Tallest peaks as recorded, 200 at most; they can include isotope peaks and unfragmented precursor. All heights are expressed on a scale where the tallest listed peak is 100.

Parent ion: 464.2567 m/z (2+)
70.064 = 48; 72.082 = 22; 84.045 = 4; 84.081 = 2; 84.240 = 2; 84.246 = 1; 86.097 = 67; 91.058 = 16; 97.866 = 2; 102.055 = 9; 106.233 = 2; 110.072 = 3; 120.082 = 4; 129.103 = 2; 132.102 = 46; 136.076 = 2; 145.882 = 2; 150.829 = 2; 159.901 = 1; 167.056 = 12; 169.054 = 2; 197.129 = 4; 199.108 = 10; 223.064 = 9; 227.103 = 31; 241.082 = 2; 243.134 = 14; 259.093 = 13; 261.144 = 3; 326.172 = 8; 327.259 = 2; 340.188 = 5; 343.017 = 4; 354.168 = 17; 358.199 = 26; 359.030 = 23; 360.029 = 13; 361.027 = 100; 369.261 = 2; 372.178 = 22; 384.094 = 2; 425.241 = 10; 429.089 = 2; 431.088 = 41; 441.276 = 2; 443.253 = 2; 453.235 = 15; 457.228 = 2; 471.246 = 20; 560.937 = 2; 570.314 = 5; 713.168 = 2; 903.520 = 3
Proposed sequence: EELVVPEL (almost certain, 99%)
Share of listed intensity explained: 60% | Bonds covered: 6 of 7 | Protein: A disintegrin and metalloproteinase with thrombospondin motifs 1 (ADAMTS1, Q9UHI8) | Order not fixed by the main ion series: none
Matched peaks: imm P (70.064), imm V (72.082), imm E-H2O (84.045), imm L/I (86.097), a_1 (102.055), y_1 (132.102), int VP (197.129), int PE-CO (199.108), int PE (227.103), b_2-H2O (241.082), y_2-H2O (243.134), b_2 (259.093), y_2 (261.144), int VPE (326.172), y_3-H2O (340.188), b_3-H2O (354.168), y_3 (358.199), b_3 (372.178), int VVPE (425.241), a_4 (443.253), b_4-H2O (453.235), b_4 (471.246), b_5 (570.314)

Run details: The sample originates from Homo sapiens. Experimental condition: extract: MHC class I immunoprecipitated peptides. The spectra come from peptides that were not subjected to protease digestion. Acquisition was done on orbitrap.